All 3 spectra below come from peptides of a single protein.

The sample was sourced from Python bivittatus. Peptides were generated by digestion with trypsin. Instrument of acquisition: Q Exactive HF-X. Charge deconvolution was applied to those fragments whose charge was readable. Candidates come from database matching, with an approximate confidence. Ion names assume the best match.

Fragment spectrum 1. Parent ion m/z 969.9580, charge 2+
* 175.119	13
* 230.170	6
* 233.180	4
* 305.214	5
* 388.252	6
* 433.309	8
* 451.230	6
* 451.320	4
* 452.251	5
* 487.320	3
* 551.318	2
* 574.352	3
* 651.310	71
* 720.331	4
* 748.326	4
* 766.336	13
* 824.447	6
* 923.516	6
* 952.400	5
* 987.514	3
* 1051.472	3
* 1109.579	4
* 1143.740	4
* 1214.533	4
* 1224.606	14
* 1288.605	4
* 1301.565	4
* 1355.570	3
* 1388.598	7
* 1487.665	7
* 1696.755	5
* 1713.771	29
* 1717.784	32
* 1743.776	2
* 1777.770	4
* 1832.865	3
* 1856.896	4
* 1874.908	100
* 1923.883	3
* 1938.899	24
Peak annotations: [(651.310, "y5"), (1938.899, "precursor"), (1224.606, "b9-64"), (175.119, "y1"), (766.336, "y6"), (1388.598, "y12"), (1487.665, "y13"), (451.230, "y3"), (923.516, "b6-64"), (824.447, "b5-64"), (452.251, "b1"), (305.214, "whole tag"), (952.400, "y8"), (1288.605, "b9"), (1109.579, "b8-64"), (1301.565, "y11"), (748.326, "y6-18"), (1214.533, "y10"), (487.320, "b2-64"), (1051.472, "y9"), (574.352, "b3-64"), (987.514, "b6"), (551.318, "b2")]
Candidate: (+304.21)-M(+15.99)VSSYVGEN(+0.98)AEFER (confidence 0.99)

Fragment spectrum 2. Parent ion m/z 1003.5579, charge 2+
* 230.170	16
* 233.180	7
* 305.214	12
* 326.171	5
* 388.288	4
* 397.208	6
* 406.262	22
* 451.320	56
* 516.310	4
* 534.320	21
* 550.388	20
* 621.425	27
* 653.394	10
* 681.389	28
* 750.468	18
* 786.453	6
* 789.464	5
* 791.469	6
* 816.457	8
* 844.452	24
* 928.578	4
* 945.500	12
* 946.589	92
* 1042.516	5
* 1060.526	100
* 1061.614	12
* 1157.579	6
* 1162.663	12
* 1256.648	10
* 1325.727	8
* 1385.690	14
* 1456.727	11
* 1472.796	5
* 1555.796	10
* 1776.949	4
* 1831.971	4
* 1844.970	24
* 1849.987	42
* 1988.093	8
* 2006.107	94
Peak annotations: [(1060.526, "b6"), (2006.107, "precursor"), (946.589, "y6"), (451.320, "y1"), (681.389, "b3"), (621.425, "y3"), (844.452, "b4"), (406.262, "b1"), (534.320, "b2"), (550.388, "y2"), (750.468, "y4"), (1385.690, "b9"), (305.214, "whole tag"), (1061.614, "y7"), (945.500, "b5"), (1162.663, "y8"), (1456.727, "b10"), (1256.648, "b8"), (653.394, "a3"), (1555.796, "b11"), (1325.727, "y9"), (816.457, "a4"), (397.208, "int(PVEA)"), (1157.579, "b7"), (1472.796, "y10"), (1042.516, "b6-18"), (326.171, "int(PVE)"), (928.578, "y6-18"), (516.310, "b2-18")]
Candidate: (+304.21)-TQFYTDPVEAVK(+304.21) (confidence 0.99)

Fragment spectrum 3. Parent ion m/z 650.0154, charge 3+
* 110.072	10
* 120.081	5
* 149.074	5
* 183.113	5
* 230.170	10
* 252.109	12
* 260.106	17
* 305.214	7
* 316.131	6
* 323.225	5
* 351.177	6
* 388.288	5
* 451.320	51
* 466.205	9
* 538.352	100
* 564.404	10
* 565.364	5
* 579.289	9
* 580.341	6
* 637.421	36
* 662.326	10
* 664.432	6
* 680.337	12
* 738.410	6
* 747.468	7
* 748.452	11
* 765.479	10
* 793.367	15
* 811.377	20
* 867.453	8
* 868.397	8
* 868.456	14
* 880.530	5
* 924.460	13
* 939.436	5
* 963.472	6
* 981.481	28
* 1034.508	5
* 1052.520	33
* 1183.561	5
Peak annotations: [(538.352, "y2"), (451.320, "y1"), (637.421, "y3"), (1052.520, "b11"), (981.481, "b10"), (811.377, "b8"), (260.106, "int(MQ)"), (793.367, "b8-18"), (924.460, "b9"), (680.337, "b7"), (252.109, "b3"), (748.452, "y4-17"), (765.479, "y4"), (662.326, "b7-18"), (110.072, "Imm-H"), (579.289, "b6"), (466.205, "b5"), (747.468, "y4-18"), (305.214, "whole tag"), (351.177, "b4"), (963.472, "b10-18"), (1034.508, "b11-18"), (1183.561, "b12")]
Candidate: GGHVDLTMLGAMQVSK(+304.21) (confidence 0.99)

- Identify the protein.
  Succinyl-CoA:3-ketoacid-coenzyme A transferase (OXCT1, A0A9F2KWL1).

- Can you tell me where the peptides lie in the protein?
  TQFYTDPVEAVK (51-62), MVSSYVGENAEFER (122-135), GGHVDLTMLGAMQVSK (402-417).

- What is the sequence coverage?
  42/529 residues (8%).